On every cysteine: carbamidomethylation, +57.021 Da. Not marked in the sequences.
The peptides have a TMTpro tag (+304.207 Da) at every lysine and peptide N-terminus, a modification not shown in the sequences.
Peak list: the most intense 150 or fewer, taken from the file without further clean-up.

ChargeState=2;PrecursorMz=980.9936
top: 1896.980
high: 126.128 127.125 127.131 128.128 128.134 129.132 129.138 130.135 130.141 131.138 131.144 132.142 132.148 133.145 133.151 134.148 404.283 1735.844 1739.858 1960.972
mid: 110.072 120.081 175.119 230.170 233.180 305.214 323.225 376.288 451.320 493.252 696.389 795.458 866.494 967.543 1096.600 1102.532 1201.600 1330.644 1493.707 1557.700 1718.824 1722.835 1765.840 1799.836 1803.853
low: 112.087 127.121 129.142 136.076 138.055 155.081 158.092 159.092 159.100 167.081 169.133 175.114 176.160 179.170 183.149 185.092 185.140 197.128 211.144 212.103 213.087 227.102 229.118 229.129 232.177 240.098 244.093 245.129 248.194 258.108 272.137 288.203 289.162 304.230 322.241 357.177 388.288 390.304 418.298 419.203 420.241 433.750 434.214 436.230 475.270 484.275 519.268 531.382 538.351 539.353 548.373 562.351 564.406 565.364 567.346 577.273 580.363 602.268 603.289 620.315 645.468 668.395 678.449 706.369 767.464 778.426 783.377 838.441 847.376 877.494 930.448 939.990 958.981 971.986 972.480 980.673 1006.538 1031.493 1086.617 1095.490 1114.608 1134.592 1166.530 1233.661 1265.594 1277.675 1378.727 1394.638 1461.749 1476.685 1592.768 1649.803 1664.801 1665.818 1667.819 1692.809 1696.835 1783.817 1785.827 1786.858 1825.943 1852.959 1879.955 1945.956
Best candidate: VYEVATFYTM(+15.99)FNR (confident)
Elemental formula: C85[13C]7H134N18[15N]2O25S | Mass error: +0.1 ppm | Backbone bonds with an ion: 12 of 12 | From protein: NADH dehydrogenase [ubiquinone] flavoprotein 2, mitochondrial isoform X1 (LOC103066080, A0A9F2WDI3) | Position in protein: 108-120 | Species: Python bivittatus | Neutral mass: 1959.973 Da
Peak labels: 112.087 imm R-NH3; 120.081 imm F; 126.128 tag reporter; 127.121 tag reporter; 127.125 tag reporter; 127.131 tag reporter; 128.128 tag reporter; 128.134 tag reporter; 129.132 tag reporter; 129.138 tag reporter; 129.142 tag reporter; 130.135 tag reporter; 130.141 tag reporter; 131.138 tag reporter; 131.144 tag reporter; 132.142 tag reporter; 132.148 tag reporter; 133.145 tag reporter; 133.151 tag reporter; 134.148 tag reporter; 136.076 imm Y; 158.092 y1-NH3+; 175.119 y1+; 272.137 y2-NH3+; 289.162 y2+; 305.214 tag ion; 376.288 a1+; 404.283 b1+; 419.203 y3-NH3+; 436.230 y3+; 519.268 y4-CH4SO+; 539.353 a2+; 567.346 b2+; 620.315 y5-CH4SO+; 668.395 a3+; 696.389 b3+; 767.464 a4+; 783.377 y6-CH4SO+; 795.458 b4+; 847.376 y6+; 866.494 b5+; 930.448 y7-CH4SO+; 967.543 b6+; 971.986 precursor-H2O++; 972.480 precursor-H2O++ 13C; 1031.493 y8-CH4SO+; 1086.617 a7+; 1095.490 y8+; 1096.600 b7-H2O+; 1102.532 y9-CH4SO+; 1114.608 b7+; 1166.530 y9+; 1201.600 y10-CH4SO+; 1265.594 y10+; 1277.675 b8+; 1330.644 y11-CH4SO+; 1378.727 b9+; 1394.638 y11+; 1493.707 y12-CH4SO+; 1557.700 y12+; 1786.858 b12+; 1960.972 precursor+

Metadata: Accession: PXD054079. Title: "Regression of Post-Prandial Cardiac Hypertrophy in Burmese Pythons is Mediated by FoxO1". The sample was prepared from Python bivittatus. Enzyme used for proteolysis: trypsin. MS used: Q Exactive HF-X. Fragment m/z values are singly charged equivalents where a charge could be assigned, and as recorded otherwise.